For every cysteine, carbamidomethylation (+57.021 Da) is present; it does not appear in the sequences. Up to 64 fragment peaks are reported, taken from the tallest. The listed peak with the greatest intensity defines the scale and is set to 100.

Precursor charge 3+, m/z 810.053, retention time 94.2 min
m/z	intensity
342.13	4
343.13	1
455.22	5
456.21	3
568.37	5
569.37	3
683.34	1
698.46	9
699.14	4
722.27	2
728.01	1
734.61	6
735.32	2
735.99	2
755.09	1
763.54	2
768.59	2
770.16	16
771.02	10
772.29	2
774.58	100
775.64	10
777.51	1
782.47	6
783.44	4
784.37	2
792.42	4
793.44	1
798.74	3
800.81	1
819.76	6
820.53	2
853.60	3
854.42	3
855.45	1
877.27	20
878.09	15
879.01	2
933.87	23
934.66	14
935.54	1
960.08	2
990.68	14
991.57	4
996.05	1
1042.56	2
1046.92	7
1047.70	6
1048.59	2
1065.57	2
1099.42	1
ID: NALDFNDLGATVM[+15.9949]DNVTEFLGR
Match confidence: high
Residues the ladder does not order: N1-N6, D7-L8, G9-R22
Interpreted peaks:
342.13	4	unknown
343.13	1	unknown
455.22	5	unknown
456.21	3	unknown
568.37	5	unknown
569.37	3	unknown
683.34	1	unknown
698.46	9	unknown
699.14	4	unknown
722.27	2	unknown
728.01	1	unknown
734.61	6	unknown
735.32	2	unknown
735.99	2	unknown
755.09	1	unknown
763.54	2	y14²⁺
768.59	2	unknown
770.16	16	unknown
771.02	10	unknown
772.29	2	unknown
774.58	100	unknown
775.64	10	unknown
777.51	1	unknown
782.47	6	unknown
783.44	4	unknown
784.37	2	unknown
792.42	4	unknown
793.44	1	unknown
798.74	3	unknown
800.81	1	unknown
819.76	6	unknown
820.53	2	unknown
853.60	3	unknown
854.42	3	unknown
855.45	1	unknown
877.27	20	y16²⁺
878.09	15	unknown
879.01	2	unknown
933.87	23	unknown
934.66	14	unknown
935.54	1	unknown
960.08	2	unknown
990.68	14	unknown
991.57	4	unknown
996.05	1	unknown
1042.56	2	unknown
1046.92	7	unknown
1047.70	6	unknown
1048.59	2	unknown
1065.57	2	unknown
1099.42	1	unknown

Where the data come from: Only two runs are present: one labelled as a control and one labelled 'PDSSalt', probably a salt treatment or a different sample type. The proteins underwent trypsin digestion. The spectra were recorded with CID fragmentation. Low-resolution MS/MS; allow 0.5 m/z on fragment masses.